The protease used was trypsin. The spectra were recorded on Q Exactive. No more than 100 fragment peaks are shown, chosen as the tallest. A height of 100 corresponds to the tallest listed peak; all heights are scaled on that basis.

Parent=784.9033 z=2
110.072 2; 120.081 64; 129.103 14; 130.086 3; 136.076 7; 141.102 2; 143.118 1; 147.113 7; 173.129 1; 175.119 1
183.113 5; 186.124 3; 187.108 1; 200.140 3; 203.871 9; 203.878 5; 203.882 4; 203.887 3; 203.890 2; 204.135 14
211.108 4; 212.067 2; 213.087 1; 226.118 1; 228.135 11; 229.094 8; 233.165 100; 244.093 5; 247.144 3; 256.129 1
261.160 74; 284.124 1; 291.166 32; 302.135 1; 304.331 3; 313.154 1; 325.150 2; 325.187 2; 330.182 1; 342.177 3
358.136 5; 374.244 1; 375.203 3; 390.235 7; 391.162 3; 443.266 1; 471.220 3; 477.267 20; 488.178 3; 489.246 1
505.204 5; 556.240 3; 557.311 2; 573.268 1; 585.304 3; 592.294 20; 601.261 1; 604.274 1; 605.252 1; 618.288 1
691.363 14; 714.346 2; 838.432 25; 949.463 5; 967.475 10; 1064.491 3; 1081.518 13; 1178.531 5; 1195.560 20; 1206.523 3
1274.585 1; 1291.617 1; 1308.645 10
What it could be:
1. LFINNEFVDSVSGK: near certain, 99%
PTMs: none
Molecular formula: C71H109N17O23
Error: +2.4 ppm
Share of listed intensity explained: 87%
Backbone bonds with an ion: 12 of 13
Order not shown by the fragments: L1-F2
Matched peaks: 120.081 is imm. F; 129.103 is y1-H2O; 130.086 is y1-NH3; 147.113 is y1; 186.124 is y2-H2O; 187.108 is y2-NH3; 200.140 is internal-IN-CO; 204.135 is y2; 228.135 is internal-IN; 229.094 is internal-NN; 233.165 is a2; 244.093 is internal-NE; 247.144 is internal-FV; 261.160 is b2; 284.124 is internal-VDS-H2O; 291.166 is y3; 302.135 is internal-VDS; 342.177 is internal-INN; 358.136 is internal-NNE; 374.244 is b3; 375.203 is internal-FIN; 390.235 is y4; 391.162 is internal-NEF; 471.220 is internal-INNE; 477.267 is y5; 489.246 is internal-FINN; 505.204 is internal-NNEF; 585.304 is b5-NH3; 592.294 is y6; 691.363 is y7; 714.346 is b6-NH3; 838.432 is y8; 949.463 is y9-H2O; 967.475 is y9; 1064.491 is y10-NH3; 1081.518 is y10; 1178.531 is y11-NH3; 1195.560 is y11; 1291.617 is y12-NH3; 1308.645 is y12